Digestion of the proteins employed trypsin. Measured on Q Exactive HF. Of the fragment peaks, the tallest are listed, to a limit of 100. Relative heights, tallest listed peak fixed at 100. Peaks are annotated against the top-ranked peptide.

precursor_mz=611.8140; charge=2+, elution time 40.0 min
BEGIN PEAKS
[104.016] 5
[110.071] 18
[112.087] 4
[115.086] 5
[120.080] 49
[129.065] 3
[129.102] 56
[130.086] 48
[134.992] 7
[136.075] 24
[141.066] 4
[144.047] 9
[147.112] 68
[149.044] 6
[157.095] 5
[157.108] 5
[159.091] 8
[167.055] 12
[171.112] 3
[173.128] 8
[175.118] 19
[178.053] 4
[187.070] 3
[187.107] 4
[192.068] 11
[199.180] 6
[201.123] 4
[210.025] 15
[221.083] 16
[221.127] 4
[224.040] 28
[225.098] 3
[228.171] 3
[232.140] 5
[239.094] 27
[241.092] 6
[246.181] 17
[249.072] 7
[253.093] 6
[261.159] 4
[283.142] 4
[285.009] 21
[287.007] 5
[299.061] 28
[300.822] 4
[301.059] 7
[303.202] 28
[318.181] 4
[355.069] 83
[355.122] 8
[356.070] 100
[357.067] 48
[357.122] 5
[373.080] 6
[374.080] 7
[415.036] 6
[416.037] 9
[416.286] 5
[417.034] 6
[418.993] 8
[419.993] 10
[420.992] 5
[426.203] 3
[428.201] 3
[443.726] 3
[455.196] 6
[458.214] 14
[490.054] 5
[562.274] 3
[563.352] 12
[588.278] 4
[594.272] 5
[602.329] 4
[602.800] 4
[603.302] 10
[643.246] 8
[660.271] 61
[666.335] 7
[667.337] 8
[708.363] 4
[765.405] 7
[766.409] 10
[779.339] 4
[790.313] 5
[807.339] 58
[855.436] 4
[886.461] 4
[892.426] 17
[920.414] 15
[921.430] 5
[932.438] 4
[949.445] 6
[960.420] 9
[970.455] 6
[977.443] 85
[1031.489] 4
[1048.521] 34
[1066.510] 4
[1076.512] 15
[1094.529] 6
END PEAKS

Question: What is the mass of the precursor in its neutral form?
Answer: A neutral mass of 1221.613 Da follows from (m/z − 1.00728) × 2.

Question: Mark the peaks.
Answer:
mz,ion
147.112,y1+
246.181,y2+
303.202,y3+
416.286,y4+
563.352,y5+
765.405,y7+
1066.510,y9+
458.214,b3+
660.271,b5+
807.339,b6+
920.414,b7+
977.443,b8+
1076.512,b9+
129.102,y1-H2O+
130.086,y1-NH3+
228.171,y2-H2O+
643.246,b5-NH3+
790.313,b6-NH3+
960.420,b8-NH3+
779.339,a6+
892.426,a7+
949.445,a8+
1048.521,a9+
602.800,p-H2O++
603.302,p-NH3++
318.181,int FLG
112.087,imm R-NH3
120.080,imm F
159.091,imm W

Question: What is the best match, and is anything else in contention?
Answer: RWDSDFLGVK
Probability: 0.99

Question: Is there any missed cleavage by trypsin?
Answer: Cleavage did not occur after R1; the total is 1.

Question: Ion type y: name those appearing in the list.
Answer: y1, y2, y3, y4, y5, y7 and y9.